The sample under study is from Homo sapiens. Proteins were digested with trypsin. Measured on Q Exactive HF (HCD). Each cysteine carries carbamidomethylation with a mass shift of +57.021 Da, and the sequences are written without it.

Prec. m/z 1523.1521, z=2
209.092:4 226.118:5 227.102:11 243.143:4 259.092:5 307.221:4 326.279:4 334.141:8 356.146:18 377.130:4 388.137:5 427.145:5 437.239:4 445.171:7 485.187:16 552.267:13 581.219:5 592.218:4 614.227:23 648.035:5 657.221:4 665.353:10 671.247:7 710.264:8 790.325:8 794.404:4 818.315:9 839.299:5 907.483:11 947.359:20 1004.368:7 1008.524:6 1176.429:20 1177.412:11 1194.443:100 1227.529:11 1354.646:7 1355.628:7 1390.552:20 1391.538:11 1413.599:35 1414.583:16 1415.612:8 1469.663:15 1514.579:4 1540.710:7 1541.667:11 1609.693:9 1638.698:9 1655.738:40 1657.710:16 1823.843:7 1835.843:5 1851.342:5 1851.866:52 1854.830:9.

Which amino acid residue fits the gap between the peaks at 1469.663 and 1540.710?
The two peaks differ by 71.047; this matches alanine (A), residue mass 71.037.

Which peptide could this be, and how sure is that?
* NKPPEIDITCWDADPVPEEEEGFEGGD	99%

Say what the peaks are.
1194.443: y11
1851.866: b16
1655.738: b14
614.227: PEEEE internal
1390.552: y13
1176.429: y11-H2O
356.146: PEE internal
485.187: PEEE internal
1469.663: b12
552.267: PPEID internal
907.483: b8
227.102: PE internal
665.353: PPEIDI internal
1638.698: b14-NH3
334.141: EGF internal
710.264: y7
671.247: PEEEEG internal
1540.710: b13
1354.646: b11
1008.524: b9
581.219: y6
226.118: b2-NH3
839.299: y8
259.092: EE internal
388.137: EEE internal
243.143: b2
437.239: PPEI internal
209.092: PE-H2O internal
794.404: b7
377.130: y4

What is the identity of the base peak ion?
The ion observed at m/z 1194.443 is y11. It represents the last 11 residues (PEEEEGFEGGD), charge 1+.

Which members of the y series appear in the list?
y4, y6, y7, y8, y11 and y13.